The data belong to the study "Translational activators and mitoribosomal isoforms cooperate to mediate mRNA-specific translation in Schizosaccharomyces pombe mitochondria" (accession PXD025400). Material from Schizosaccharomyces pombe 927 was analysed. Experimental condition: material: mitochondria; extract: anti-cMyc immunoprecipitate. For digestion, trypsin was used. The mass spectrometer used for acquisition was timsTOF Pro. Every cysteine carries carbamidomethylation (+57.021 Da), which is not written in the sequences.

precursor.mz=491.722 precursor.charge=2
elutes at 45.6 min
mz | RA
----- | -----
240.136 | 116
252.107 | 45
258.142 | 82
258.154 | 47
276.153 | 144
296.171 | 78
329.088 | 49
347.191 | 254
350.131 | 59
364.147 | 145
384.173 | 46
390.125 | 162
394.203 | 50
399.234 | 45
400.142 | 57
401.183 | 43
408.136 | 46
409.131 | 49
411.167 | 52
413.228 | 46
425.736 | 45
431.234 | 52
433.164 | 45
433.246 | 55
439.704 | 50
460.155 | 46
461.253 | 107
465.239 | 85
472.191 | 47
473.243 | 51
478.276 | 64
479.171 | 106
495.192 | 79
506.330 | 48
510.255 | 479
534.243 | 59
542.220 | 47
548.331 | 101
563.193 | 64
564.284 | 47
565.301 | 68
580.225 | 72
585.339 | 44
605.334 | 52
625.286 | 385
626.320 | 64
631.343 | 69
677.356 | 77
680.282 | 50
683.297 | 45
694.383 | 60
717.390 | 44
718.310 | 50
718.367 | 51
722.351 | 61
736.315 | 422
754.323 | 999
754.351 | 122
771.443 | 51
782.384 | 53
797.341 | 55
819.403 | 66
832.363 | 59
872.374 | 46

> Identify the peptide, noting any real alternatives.
DLEDYAEK
Reliability: 99%

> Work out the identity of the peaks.
276.153 = y2, 347.191 = y3, 510.255 = y4, 625.286 = y5, 754.323 = y6, 258.142 = y2-18, 736.315 = y6-18, 350.131 = int DYA, 364.147 = int YAE